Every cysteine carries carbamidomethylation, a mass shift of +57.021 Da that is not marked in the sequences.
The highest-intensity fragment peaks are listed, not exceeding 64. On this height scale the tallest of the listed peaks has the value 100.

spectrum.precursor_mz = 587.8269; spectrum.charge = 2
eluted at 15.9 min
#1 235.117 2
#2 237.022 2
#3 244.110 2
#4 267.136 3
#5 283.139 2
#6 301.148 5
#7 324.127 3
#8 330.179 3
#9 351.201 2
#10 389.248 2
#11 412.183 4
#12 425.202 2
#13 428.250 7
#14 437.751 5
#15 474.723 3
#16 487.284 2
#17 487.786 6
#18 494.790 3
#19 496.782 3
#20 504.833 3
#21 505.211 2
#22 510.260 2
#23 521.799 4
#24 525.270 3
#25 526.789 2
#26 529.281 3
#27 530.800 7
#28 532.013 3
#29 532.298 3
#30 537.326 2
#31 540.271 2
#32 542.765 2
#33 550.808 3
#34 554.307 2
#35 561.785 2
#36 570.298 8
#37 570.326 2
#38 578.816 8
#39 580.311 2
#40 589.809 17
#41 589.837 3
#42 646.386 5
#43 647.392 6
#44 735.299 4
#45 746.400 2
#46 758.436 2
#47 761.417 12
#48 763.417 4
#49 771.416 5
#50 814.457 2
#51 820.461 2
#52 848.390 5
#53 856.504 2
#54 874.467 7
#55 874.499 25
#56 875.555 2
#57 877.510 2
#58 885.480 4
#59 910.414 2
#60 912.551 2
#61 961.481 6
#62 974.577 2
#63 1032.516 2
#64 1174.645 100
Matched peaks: y3 at 389.248; y5 at 646.386; y6 at 761.417; y7 at 874.499; y7(2+) at 437.751; y8(2+) at 487.284; y9(2+) at 530.800; b3 at 301.148; y9-H2O(2+) at 521.799; b3-H2O at 283.139; prec-H2O(2+) at 578.816
Ranked matches:
1. NSVIDKETIR, 0.99
Modified residues: none; Molecular formula: C49H87N15O18; Calculated mass: 1173.6354 Da; Explained intensity: 22%; Bonds covered: 6 of 9; Source protein: Biotin carboxyl carrier protein of acetyl-CoA carboxylase (accB, Q57DK2); Location: 5-14; Precursor neutral mass: 1173.639 Da; Residues whose order the peaks leave open: K6-E7, T8-R10

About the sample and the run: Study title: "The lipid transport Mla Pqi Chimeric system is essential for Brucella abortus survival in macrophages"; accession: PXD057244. Material from Brucella abortus was analysed. Sample details: material: cell lysate; extract: Strep-tag affinity pull-down of MpcA (MagStrep XT beads). Proteolysis was carried out with trypsin. The instrument in this experiment was timsTOF Pro.